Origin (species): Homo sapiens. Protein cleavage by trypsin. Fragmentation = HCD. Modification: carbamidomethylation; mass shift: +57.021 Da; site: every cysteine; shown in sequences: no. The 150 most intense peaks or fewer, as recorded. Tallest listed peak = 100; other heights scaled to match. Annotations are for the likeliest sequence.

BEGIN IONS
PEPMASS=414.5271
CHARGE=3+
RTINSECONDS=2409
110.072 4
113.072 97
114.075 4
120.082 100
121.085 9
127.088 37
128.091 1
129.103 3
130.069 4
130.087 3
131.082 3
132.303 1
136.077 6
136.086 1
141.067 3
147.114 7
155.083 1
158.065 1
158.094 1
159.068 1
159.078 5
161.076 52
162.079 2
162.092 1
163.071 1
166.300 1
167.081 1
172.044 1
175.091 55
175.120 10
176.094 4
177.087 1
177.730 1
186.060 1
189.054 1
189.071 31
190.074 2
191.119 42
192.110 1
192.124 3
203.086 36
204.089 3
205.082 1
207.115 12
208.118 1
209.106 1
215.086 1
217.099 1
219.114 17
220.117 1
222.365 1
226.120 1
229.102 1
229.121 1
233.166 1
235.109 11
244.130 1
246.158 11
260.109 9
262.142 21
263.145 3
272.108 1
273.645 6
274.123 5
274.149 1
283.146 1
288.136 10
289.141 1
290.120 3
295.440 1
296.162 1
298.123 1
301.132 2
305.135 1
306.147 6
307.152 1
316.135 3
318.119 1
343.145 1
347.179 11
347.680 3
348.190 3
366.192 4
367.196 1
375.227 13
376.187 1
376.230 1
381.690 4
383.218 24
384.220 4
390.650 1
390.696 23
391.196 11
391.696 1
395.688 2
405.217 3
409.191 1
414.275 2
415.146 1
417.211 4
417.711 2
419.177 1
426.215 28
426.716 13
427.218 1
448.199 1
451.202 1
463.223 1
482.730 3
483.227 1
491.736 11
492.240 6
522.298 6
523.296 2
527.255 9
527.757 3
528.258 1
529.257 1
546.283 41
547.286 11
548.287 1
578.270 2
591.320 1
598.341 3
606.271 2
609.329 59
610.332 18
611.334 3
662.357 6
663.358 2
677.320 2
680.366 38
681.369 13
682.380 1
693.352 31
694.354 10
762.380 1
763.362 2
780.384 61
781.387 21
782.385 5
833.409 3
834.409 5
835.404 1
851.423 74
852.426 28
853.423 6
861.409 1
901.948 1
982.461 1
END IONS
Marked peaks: y1+ (175.120), y2+ (246.158), y3+ (383.218), y3++ (192.110), y4+ (546.283), y4++ (273.645), y5+ (693.352), y5++ (347.179), y6+ (780.384), y6++ (390.696), y7+ (851.423), y7++ (426.215), y8+ (982.461), y8++ (491.736), y9++ (527.255), b2+ (189.071), b3+ (260.109), y1-NH3+ (158.094), y3-NH3+ (366.192), y6-H2O+ (762.380), y6-NH3+ (763.362), y6-H2O++ (381.690), y7-H2O+ (833.409), y7-H2O++ (417.211), y8-H2O++ (482.730), a2+ (161.076), AS-CO internal (131.082), AS-H2O internal (141.067), AS internal (159.078), MA-CO internal (175.091), MA internal (203.086), SF-CO internal (207.115), HA internal (209.106), SF-H2O internal (217.099), SF internal (235.109), MAS-H2O internal (272.108), AMA internal (274.123), ASF-H2O internal (288.136), MAS internal (290.120), YH internal (301.132), ASF internal (306.147), FYH internal (448.199), imm. H (110.072), imm. F (120.082), imm. Y (136.077), imm. F M+1 (121.085), a2+ M+1 (162.079), MA-CO internal M+1 (176.094), b2+ M+1 (190.074), MA internal M+1 (204.089), SF-CO internal M+1 (208.118), y4++ M+1 (274.149), ASF-H2O internal M+1 (289.141), ASF internal M+1 (307.152), y5++ M+1 (347.680), y3-NH3+ M+1 (367.196), y3+ M+1 (384.220), y6++ M+1 (391.196), y6++ M+2 (391.696), y7-H2O++ M+1 (417.711), y7++ M+1 (426.716), y7++ M+2 (427.218), y8++ M+1 (492.240), y9++ M+1 (527.757), y9++ M+2 (528.258), y4+ M+1 (547.286), y4+ M+2 (548.287), y5+ M+1 (694.354), y6+ M+1 (781.387), y6+ M+2 (782.385), y7+ M+1 (852.426), y7+ M+2 (853.423)
Candidate: GMAMASFYHAR (confidence 0.99)
Modifications: none | Calculated monoisotopic mass: 1240.5481 Da | Matched intensity: 65% | Cleavages seen: 9 of 10 | From protein: LRP2-binding protein (LRP2BP, Q9P2M1) | Protein positions: 295-305 | Stretches of unproven order: G1-M2